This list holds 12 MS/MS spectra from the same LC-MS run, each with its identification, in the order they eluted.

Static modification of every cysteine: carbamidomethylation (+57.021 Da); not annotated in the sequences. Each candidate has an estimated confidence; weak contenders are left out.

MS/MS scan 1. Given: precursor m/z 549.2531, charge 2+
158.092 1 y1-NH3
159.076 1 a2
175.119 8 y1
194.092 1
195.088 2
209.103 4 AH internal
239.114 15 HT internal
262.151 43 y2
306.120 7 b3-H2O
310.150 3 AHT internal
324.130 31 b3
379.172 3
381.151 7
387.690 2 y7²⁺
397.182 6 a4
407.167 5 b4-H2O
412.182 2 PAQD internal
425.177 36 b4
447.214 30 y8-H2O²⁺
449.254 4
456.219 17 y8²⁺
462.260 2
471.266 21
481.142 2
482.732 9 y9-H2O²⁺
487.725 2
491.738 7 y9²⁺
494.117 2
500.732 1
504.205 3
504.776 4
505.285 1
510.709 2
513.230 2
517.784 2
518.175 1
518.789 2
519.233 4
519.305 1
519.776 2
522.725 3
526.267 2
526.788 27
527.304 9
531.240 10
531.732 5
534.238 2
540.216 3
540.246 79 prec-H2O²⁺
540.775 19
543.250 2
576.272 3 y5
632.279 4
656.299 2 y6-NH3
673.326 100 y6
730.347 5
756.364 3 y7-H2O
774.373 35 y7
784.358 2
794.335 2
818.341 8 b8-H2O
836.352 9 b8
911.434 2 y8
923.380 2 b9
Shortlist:
- DAHTPAQDSR, 0.99
Backbone bonds with an ion: 7 of 9
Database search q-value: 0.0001

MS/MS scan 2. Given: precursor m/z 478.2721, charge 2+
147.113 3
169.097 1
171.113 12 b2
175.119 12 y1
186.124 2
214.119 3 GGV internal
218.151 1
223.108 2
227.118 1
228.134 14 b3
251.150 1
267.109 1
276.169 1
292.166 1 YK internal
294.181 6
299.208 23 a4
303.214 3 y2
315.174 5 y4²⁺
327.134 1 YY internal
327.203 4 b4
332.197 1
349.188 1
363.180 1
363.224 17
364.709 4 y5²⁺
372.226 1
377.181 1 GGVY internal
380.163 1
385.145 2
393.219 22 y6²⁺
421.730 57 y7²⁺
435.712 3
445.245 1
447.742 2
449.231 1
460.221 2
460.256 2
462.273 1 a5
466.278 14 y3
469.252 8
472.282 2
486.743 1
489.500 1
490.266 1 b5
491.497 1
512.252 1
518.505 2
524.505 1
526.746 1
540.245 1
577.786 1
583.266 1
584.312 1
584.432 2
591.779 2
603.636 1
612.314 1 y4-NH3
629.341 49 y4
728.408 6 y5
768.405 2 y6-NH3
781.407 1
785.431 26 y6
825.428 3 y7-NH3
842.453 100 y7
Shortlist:
- IGGVYYKR, 0.99
Backbone bonds with an ion: 7 of 7
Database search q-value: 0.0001

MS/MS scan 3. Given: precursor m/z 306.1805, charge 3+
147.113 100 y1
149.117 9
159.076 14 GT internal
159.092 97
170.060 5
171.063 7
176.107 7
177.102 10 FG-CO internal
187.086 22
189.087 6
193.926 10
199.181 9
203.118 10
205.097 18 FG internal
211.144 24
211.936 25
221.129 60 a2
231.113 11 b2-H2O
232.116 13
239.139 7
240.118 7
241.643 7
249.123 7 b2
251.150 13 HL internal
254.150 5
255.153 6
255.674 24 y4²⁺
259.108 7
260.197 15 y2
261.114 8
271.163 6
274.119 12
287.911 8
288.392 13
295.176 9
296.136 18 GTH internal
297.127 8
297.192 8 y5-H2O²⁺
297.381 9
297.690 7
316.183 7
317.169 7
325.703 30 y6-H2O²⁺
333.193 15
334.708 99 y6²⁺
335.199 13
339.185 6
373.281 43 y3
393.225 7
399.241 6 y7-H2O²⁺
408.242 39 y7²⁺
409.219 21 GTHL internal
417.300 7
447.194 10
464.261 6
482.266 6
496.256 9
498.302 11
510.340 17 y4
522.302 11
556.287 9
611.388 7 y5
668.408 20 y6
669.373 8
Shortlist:
- TFGTHLLK, 0.99
Backbone bonds with an ion: 7 of 7
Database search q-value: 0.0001

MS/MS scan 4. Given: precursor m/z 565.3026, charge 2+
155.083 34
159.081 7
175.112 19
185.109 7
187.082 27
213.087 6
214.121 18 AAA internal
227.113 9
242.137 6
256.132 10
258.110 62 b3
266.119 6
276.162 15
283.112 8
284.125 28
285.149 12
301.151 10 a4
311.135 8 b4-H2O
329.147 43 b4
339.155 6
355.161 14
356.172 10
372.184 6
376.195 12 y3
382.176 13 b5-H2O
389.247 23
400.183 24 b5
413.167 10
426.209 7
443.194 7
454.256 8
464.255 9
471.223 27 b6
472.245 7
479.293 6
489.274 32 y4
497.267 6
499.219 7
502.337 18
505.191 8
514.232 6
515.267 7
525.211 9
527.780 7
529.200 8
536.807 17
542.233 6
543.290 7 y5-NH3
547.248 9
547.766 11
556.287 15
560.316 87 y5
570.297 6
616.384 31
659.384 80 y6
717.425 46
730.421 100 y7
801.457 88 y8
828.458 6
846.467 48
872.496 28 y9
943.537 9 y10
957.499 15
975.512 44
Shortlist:
- ADAAAAVALNSR, 0.99
Backbone bonds with an ion: 8 of 11
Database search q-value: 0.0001
Probable second peptide in the scan: GPEETNIITR, charge 2, m/z 565.30; its peaks: b2 155.083, b3 284.125, b4 413.167, y4 502.337, y6 717.425, y7 846.467, y8 975.512

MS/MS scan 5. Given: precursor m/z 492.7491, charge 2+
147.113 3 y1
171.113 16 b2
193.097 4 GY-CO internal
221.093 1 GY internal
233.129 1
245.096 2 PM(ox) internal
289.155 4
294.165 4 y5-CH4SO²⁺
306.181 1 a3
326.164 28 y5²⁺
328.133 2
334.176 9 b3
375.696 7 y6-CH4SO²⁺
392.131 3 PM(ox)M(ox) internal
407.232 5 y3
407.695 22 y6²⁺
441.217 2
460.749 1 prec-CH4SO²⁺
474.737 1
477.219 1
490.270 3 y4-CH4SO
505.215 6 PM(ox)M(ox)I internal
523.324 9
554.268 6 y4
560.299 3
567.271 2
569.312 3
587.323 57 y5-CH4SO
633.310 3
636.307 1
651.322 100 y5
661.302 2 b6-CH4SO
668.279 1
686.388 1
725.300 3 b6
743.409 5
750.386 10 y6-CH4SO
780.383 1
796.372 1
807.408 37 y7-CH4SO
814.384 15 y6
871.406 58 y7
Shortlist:
- IGYPM(ox)M(ox)IK, 0.99
Backbone bonds with an ion: 7 of 7
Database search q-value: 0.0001

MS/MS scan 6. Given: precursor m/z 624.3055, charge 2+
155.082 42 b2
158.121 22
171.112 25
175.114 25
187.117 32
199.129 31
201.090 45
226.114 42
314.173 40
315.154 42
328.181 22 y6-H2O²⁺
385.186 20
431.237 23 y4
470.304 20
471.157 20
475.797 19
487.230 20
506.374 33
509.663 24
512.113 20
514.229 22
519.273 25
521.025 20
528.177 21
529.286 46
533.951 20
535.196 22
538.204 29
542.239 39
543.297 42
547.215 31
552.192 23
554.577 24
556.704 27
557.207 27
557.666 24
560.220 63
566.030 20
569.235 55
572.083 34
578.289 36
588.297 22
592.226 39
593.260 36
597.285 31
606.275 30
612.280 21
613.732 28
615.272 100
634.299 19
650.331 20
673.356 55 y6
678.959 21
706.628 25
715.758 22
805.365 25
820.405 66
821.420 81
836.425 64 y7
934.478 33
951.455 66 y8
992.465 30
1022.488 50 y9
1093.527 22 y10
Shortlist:
- GPAADYLEAGQR, 0.99
Backbone bonds with an ion: 6 of 11
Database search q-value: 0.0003

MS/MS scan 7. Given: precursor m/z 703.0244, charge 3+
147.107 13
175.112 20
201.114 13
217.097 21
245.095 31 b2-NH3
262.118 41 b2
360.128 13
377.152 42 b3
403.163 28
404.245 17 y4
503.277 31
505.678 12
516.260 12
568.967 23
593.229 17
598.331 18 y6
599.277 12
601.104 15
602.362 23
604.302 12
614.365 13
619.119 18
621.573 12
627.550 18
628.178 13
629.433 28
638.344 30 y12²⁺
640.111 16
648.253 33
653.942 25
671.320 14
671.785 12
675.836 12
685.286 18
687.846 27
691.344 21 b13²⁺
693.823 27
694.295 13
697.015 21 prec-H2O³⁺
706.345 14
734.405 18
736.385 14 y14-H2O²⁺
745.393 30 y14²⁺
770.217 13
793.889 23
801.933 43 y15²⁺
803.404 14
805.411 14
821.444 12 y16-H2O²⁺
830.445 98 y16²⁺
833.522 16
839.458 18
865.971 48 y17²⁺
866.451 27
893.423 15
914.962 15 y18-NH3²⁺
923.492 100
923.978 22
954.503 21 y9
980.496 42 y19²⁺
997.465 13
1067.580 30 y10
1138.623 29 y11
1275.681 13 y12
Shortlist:
- FNDAGLDVHAIDLQGHGLSK, 0.99
Backbone bonds with an ion: 13 of 19
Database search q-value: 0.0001

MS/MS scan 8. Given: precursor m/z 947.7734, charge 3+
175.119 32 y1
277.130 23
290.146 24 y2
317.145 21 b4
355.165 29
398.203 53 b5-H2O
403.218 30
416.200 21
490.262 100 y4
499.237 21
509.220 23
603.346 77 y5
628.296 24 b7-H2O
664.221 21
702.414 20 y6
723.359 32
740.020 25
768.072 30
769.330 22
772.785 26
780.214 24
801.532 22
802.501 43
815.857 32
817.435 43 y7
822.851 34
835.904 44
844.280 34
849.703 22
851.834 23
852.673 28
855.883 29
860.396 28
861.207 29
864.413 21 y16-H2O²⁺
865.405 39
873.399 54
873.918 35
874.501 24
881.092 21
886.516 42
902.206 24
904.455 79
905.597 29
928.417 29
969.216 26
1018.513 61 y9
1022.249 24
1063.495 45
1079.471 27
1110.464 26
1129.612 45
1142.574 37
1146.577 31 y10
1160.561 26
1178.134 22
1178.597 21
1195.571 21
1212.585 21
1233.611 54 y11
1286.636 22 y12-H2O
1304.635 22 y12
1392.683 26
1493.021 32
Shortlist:
- GSATVETFESSPEQSASQNSDVLSLDR, 0.90
Backbone bonds with an ion: 11 of 26
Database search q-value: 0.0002

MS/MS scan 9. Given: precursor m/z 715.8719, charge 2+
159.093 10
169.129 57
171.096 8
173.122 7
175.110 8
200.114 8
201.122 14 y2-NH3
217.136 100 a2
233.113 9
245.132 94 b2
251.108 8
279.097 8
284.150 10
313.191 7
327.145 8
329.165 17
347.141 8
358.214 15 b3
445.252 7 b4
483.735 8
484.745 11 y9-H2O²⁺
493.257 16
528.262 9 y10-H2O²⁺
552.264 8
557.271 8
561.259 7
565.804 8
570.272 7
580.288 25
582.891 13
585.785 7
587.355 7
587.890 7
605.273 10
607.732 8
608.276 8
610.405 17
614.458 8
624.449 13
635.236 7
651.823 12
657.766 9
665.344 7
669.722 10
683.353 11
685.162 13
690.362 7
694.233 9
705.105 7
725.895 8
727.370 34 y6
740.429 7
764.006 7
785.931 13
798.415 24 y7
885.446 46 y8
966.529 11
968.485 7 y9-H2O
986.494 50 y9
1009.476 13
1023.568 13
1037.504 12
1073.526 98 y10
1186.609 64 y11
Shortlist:
- LMLSTSAFSFQAK, 0.99
Backbone bonds with an ion: 6 of 12
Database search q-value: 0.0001

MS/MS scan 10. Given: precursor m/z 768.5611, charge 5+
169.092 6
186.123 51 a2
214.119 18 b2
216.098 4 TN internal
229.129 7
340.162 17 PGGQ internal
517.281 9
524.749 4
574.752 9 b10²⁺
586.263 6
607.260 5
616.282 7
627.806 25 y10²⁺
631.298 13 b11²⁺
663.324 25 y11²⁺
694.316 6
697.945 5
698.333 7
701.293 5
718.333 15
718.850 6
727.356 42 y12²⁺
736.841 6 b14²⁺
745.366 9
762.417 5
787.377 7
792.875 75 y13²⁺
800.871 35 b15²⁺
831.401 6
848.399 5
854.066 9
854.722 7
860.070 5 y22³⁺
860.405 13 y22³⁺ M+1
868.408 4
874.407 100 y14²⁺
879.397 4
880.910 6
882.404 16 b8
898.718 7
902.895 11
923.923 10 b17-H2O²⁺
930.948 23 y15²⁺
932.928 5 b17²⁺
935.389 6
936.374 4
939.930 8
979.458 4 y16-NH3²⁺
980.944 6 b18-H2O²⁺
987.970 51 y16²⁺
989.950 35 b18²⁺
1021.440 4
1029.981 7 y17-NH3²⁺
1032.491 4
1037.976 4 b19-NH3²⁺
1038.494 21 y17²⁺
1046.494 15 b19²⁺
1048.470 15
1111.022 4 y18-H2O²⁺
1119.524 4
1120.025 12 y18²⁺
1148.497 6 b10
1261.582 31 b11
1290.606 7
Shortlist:
- NVSSEVHEHEIPGGQYTNLYMQAYSLGMADRWR, 0.90
Backbone bonds with an ion: 14 of 32
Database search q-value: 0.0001

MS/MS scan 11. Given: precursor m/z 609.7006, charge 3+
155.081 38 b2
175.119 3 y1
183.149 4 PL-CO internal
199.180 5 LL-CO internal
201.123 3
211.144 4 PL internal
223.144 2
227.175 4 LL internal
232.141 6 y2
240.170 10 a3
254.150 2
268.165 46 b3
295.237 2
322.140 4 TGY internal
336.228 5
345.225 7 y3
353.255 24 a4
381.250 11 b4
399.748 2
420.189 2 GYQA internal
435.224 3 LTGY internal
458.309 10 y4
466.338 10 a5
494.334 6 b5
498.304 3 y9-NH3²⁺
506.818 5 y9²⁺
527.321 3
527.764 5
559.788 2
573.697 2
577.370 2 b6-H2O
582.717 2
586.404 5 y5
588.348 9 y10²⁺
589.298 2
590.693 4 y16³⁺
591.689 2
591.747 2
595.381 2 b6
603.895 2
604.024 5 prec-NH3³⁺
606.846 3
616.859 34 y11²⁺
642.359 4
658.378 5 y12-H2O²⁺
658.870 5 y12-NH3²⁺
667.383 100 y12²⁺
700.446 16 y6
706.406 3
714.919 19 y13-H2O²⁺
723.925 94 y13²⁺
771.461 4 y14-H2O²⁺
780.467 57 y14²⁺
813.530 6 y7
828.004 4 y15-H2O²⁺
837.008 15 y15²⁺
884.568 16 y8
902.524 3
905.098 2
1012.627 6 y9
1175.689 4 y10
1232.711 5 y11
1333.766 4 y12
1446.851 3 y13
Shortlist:
- GPLLLTGYQALNKLLGR, 0.99
Backbone bonds with an ion: 16 of 16
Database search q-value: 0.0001

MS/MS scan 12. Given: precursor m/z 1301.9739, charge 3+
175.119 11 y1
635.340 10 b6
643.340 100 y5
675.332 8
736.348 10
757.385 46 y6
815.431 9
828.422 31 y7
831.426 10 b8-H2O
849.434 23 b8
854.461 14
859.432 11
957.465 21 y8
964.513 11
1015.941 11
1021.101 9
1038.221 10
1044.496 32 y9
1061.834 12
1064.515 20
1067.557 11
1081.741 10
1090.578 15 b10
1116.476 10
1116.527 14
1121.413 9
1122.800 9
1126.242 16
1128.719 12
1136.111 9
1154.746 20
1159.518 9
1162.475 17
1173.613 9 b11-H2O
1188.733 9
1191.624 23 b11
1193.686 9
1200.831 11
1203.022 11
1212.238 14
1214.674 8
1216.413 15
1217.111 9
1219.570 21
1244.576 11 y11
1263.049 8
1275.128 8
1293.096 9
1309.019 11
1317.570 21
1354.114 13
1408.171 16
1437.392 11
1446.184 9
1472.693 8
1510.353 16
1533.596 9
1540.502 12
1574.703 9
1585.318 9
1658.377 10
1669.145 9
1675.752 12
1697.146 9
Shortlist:
- LASSLYDVLQTPESGTAVVLGQTAEEEASEANPELER, 0.90
Backbone bonds with an ion: 11 of 36
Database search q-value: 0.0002

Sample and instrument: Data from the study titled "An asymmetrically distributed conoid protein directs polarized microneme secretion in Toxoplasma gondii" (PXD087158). Species: Toxoplasma gondii ME49. The sample: extract: streptavidin enrichment of biotinylated proteins, in-gel tryptic digest. The protease here was trypsin.